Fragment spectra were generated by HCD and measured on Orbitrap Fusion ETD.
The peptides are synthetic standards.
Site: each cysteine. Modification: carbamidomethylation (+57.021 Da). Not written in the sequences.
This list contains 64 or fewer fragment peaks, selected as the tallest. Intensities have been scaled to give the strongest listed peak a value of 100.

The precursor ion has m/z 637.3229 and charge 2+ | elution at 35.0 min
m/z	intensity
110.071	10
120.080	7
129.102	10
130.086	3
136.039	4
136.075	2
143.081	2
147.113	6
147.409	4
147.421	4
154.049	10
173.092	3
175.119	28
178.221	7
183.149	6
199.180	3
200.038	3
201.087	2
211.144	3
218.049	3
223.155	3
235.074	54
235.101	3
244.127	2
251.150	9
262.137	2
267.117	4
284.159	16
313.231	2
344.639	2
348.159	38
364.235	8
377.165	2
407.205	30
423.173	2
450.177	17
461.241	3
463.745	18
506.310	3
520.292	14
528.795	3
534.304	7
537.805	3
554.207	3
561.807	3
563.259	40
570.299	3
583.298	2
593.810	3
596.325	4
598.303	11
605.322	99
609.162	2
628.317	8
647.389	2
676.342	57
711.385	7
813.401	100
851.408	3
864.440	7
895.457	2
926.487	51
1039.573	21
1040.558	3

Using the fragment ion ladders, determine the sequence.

Precursor m/z 637.3229, charge 2+, neutral mass 1272.631 Da.

y ladder, starting at 19.018 for water plus a proton, read from the C-terminus:
y1 175.119: +156.101 = R
y3 450.177: +275.058 = maybe C(+57.02) + D; order not shown
y4 563.259: +113.082 = L/I
y5 676.342: +113.083 = L/I
y6 813.401: +137.059 = H
y7 926.487: +113.086 = L/I
y8 1039.573: +113.086 = L/I
Spacing between the final y ion and MH+: 234.07 = maybe M(+15.99) + S; order not shown

b ions read from the N-terminal end; the starting point is a proton (1.007):
b2 235.074: +234.067 = maybe M(+15.99) + S; order not shown
b3 348.159: +113.085 = L/I
b4 461.241: +113.082 = L/I
b5 598.303: +137.062 = H
b6 711.385: +113.082 = L/I

These singly charged ions give only part of the sequence: (234.067 Da)LLHLL(275.058 Da)R. L is written for L/I.

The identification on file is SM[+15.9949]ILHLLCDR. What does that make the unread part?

The gap of 234.067 is SM[+15.9949], calculated 234.067.
The gap of 275.058 is C[+57.0215]D, calculated 275.058.
Total: 1272.632 Da calculated, 1272.631 Da from the precursor.

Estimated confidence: 0.99
Explained peaks: H immonium (110.071), y1 (175.119), internal LH-CO (223.155), b2 (235.074), internal LH (251.150), b3-CH4SO (284.159), b3 (348.159), internal ILH (364.235), y6++ (407.205), y3 (450.177), b4 (461.241), y7++ (463.745), y8++ (520.292), b5-CH4SO (534.304), y9-CH4SO++ (561.807), y4 (563.259), a5 (570.299), y9++ (593.810), b5 (598.303), precursor-CH4SO++ (605.322), precursor-H2O++ (628.317), b6-CH4SO (647.389), y5 (676.342), b6 (711.385), y6 (813.401), y7 (926.487), y8 (1039.573)